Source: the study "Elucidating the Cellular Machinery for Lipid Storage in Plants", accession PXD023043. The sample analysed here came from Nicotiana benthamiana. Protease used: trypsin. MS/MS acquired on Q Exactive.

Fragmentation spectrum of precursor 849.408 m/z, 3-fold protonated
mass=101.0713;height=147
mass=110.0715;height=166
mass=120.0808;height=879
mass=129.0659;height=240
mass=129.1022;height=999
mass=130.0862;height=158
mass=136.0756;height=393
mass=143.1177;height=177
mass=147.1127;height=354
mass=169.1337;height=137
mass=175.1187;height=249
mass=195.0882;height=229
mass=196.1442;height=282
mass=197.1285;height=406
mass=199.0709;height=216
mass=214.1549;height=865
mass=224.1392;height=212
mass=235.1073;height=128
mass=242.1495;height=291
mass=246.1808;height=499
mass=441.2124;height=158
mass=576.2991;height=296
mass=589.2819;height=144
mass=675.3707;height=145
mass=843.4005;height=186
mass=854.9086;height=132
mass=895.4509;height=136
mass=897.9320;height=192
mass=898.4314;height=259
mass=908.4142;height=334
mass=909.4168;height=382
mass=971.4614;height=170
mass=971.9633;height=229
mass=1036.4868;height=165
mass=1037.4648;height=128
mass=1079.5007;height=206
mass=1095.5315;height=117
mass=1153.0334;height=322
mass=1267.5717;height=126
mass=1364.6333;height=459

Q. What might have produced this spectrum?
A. QIFSEFSGGTKPGDEAGYVGTGDVK, almost certain, 99%

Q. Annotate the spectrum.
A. y1-H2O = 129.1022, imm(F) = 120.0808, a2 = 214.1549, y2 = 246.1808, y14 = 1364.6333, imm(Y) = 136.0756, y1 = 147.1127, y23^2 = 1153.0334, y6 = 576.2991, b2 = 242.1495, y19^2+i = 898.4314, internal AG = 129.0659, y20^2+i = 971.9633, b2-H2O = 224.1392, y22^2 = 1079.5007, y19^2 = 897.9320, precursor-H2O^3 = 843.4005, y20^2 = 971.4614, y1-NH3 = 130.0862, a1 = 101.0713, y7 = 675.3707, y9 = 895.4509, b10-NH3 = 1037.4648, internal FS = 235.1073, y13 = 1267.5717, y11 = 1095.5315

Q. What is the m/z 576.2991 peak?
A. What appears at m/z 576.2991 is y6, namely the last 6 residues (GTGDVK), charge 1+.